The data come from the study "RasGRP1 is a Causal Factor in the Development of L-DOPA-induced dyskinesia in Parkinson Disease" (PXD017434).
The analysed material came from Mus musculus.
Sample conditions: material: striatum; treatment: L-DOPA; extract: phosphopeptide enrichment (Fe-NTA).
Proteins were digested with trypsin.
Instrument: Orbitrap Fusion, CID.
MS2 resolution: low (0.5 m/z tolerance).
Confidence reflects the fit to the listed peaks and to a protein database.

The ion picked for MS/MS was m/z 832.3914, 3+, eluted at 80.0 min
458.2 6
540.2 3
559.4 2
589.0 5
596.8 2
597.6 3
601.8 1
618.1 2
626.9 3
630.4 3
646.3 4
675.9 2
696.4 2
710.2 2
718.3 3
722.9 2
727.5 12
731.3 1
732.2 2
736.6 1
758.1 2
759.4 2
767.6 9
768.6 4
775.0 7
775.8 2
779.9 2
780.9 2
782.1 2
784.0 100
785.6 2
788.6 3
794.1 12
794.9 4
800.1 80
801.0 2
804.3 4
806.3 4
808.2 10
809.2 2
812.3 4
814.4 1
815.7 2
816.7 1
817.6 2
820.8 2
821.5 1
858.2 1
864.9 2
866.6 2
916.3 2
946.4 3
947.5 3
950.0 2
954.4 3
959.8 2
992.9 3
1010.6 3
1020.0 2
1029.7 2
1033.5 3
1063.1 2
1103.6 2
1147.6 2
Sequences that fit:
#1 (+229.16)-EAGLS(+79.97)QSHDDLSNTTATPSVR - 75%
#2 (+229.16)-EAGLSQS(+79.97)HDDLSNTTATPSVR - 15%
Positional isomers that this scan does not fully resolve.
Measured neutral mass: 2494.152 Da
Marked peaks (best match): 458.2: y4 | 559.4: y5 | 630.4: y6 | 800.1: precursor-H3PO4^3+ | 946.4: y9 | 947.5: y9 iso1